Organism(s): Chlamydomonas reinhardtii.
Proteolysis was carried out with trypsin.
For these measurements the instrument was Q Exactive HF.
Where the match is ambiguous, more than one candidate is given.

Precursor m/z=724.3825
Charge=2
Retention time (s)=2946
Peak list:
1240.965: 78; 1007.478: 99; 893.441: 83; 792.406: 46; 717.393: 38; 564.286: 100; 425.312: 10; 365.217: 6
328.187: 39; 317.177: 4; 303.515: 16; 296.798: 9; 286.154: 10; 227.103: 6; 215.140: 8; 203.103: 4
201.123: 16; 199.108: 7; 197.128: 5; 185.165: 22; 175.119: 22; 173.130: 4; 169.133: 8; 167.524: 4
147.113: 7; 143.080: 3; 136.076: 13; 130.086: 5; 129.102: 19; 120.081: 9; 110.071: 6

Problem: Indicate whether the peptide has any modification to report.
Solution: None.

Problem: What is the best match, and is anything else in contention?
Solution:
  LVDINTIDGFQGR (high, 99%)

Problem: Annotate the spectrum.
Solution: 175.119 y1, 564.286 y5, 792.406 y7, 893.441 y8, 1007.478 y9, 328.187 b3, 185.165 a2, 197.128 TI-H2O internal, 215.140 TI internal, 120.081 immonium F